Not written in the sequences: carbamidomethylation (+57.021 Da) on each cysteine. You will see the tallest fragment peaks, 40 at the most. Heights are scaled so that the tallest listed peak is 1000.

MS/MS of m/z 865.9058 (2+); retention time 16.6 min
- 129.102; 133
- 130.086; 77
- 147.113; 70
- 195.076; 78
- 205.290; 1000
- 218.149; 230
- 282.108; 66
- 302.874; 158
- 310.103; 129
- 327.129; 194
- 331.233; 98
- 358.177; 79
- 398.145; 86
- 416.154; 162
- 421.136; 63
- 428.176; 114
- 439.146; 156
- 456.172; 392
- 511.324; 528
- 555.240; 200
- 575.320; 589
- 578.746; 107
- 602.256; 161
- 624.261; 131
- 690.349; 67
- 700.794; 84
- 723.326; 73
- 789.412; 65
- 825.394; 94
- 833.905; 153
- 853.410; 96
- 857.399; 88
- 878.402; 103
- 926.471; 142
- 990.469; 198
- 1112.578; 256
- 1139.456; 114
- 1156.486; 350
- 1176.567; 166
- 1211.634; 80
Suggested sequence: (+26.02)-QGDEVSVHYDPM(+15.99)IAK - probable
Monoisotopic mass: 1729.7981 Da
Intensity explained: 77%
Bond coverage: 10 of 14
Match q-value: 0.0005
Protein: Methylcrotonoyl-CoA carboxylase subunit alpha, mitochondrial (Mccc1, Q99MR8)
Protein positions: 418-432
Organism: Mus musculus
Precursor neutral mass: 1729.797 Da
Order not shown by the fragments: Q1-D3, S6-V7, P11-M12
Interpreted peaks: y5 = 575.320; y5-CH4SO = 511.324; b4 = 456.172; b10 = 1156.486; y10-CH4SO = 1112.578; y2 = 218.149; b5 = 555.240; y8 = 990.469; b3 = 327.129; y10 = 1176.567; int(HYD) = 416.154; b4-NH3 = 439.146; precursor-CH4SO++ = 833.905; y8-CH4SO = 926.471; y1-H2O = 129.102; b6-H2O = 624.261; b3-NH3 = 310.103; b10-NH3 = 1139.456; a4 = 428.176; b10++ = 578.746; b8 = 878.402; y3 = 331.233; y7 = 853.410; precursor-NH3++ = 857.399; b12++ = 700.794; y11-CH4SO = 1211.634; int(PM(+15.99)I) = 358.177; b2-NH3 = 195.076; y1-NH3 = 130.086; b7-H2O = 723.326; y1 = 147.113; y6 = 690.349; y7-CH4SO = 789.412

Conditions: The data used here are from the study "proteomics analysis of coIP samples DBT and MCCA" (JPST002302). Taxonomy: Mus musculus. Recorded for this sample: treatment: anti-MCCA antibody pull-down. Enzymatic digestion was performed using trypsin. Acquired on Q Exactive with HCD.